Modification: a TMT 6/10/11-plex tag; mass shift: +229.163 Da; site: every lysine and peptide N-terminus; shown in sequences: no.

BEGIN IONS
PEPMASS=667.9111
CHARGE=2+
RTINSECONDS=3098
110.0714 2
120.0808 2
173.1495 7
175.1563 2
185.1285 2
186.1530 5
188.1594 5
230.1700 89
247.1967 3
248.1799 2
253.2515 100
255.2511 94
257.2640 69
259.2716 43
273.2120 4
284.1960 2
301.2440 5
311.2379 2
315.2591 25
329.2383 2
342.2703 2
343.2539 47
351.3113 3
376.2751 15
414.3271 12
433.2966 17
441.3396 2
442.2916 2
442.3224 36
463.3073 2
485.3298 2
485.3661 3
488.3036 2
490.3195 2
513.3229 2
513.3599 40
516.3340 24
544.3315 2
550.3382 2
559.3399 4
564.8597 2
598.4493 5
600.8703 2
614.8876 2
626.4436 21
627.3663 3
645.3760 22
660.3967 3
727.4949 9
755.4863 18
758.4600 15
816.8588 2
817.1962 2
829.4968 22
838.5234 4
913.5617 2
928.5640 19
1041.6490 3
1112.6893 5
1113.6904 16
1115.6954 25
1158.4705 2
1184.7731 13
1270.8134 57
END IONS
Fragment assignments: y_1 +K at 376.2751; y_2 +G at 433.2966; b_1 +L at 343.2539; b_2 +V at 442.3224; b_3 +A at 513.3599; b_4 +L at 626.4436; b_5 +E at 755.4863; y_3-CH4SO at 516.3340; y_4-CH4SO at 645.3760; y_5-CH4SO at 758.4600; y_6-CH4SO at 829.4968; y_7-CH4SO at 928.5640; b_6-CH4SO at 838.5234; a_1 at 315.2591; a_2 at 414.3271; a_3 at 485.3661; a_4 at 598.4493; a_5 at 727.4949; int(VAL) at 284.1960; whole tag at 230.1700
ID: LVALEM(ox)GK - confident
Modifications: oxidation on M6
Theoretical neutral mass: 1333.8045 Da
Mass error: +2.4 ppm
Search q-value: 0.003
Precursor neutral mass: 1333.808 Da
Order not shown by the fragments: none

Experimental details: The sample comes from Lathyrus oleraceus subsp. oleraceus. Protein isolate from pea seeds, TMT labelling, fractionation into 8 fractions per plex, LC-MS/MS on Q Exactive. Conditions of this sample: material: seed protein isolate. Proteins were proteolysed with trypsin. What were the spectra measured on? Q Exactive.